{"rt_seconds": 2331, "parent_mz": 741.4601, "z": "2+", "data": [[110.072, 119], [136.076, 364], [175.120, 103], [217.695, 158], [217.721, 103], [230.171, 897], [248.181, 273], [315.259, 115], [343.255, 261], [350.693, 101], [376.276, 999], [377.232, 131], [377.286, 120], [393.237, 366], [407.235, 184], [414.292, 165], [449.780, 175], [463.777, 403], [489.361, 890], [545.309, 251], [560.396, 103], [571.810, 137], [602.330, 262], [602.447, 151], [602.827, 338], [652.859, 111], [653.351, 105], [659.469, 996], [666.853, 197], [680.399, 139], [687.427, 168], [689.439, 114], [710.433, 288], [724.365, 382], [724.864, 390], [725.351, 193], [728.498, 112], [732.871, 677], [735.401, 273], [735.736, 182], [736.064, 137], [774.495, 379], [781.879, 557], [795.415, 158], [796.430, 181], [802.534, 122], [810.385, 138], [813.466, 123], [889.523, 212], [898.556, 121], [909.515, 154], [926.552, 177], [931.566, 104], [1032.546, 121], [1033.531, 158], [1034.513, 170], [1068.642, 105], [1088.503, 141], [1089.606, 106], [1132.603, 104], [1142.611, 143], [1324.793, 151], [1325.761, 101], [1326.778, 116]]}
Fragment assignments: 376.276 = y1 +K[TMT6plex], 489.361 = y2 +L, 560.396 = y3 +A, 689.439 = y4 +E, 802.534 = y5 +I, 931.566 = y6 +E, 1068.642 = y7 +H, 343.255 = b1 +[TMT6plex]-L, 414.292 = b2 +A, 680.399 = b4 +HE, 315.259 = a1, 110.072 = Imm-H, 230.171 = tag ion
Candidates, best first: {"[TMT6plex]-LAHEIEALK[TMT6plex]": "99%"}
Modifications: a TMT 6/10/11-plex tag on the N-terminus and a TMT 6/10/11-plex tag on K9
Formula: C62[13C]8H118N14[15N]2O18
Precursor error: +2.5 ppm
Cleavages seen: 8 of 8
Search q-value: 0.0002
Protein match: Nardilysin (Nrdc, P47245)
Species: Rattus norvegicus

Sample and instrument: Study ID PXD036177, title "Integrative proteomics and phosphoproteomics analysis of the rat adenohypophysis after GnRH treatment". The sample was taken from Rattus norvegicus. Digest: trypsin. Instrument used: Q Exactive HF. Fragmentation used: HCD.